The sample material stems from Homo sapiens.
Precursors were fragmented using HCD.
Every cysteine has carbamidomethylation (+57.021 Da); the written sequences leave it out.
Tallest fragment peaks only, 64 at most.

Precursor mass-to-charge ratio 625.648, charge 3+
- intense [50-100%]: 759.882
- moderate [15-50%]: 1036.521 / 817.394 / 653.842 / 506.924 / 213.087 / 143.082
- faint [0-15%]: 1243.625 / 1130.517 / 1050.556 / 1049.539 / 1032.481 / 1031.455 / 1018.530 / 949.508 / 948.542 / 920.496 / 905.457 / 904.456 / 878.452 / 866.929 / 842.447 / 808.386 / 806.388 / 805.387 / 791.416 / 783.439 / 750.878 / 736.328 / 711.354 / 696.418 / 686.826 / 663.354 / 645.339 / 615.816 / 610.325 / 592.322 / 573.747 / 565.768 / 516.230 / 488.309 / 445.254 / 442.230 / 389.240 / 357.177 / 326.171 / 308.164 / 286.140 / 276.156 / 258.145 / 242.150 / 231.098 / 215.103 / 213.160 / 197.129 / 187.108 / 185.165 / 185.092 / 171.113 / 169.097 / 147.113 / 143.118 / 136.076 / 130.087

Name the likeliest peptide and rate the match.
AAVDPDSGLEHSAHVLEK
How sure: confident

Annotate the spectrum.
m/z 759.882: y14(2+)
m/z 817.394: y15(2+)
m/z 143.082: b2
m/z 653.842: y12(2+)
m/z 213.087: DP internal
m/z 389.240: y3
m/z 866.929: y16(2+)
m/z 920.496: y8
m/z 711.354: y13(2+)
m/z 750.878: y14-H2O(2+)
m/z 185.165: VL-CO internal
m/z 215.103: VD internal
m/z 783.439: y7
m/z 258.145: y2-H2O
m/z 147.113: y1
m/z 276.156: y2
m/z 357.177: b4
m/z 242.150: b3
m/z 213.160: VL internal
m/z 1049.539: y9
m/z 286.140: AVD internal
m/z 185.092: DP-CO internal
m/z 143.118: AV-CO internal
m/z 808.386: b9-H2O
m/z 187.108: VD-CO internal
m/z 488.309: y4
m/z 130.087: y1-NH3
m/z 171.113: AV internal
m/z 610.325: y11(2+)

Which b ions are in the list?
b2, b3 and b4.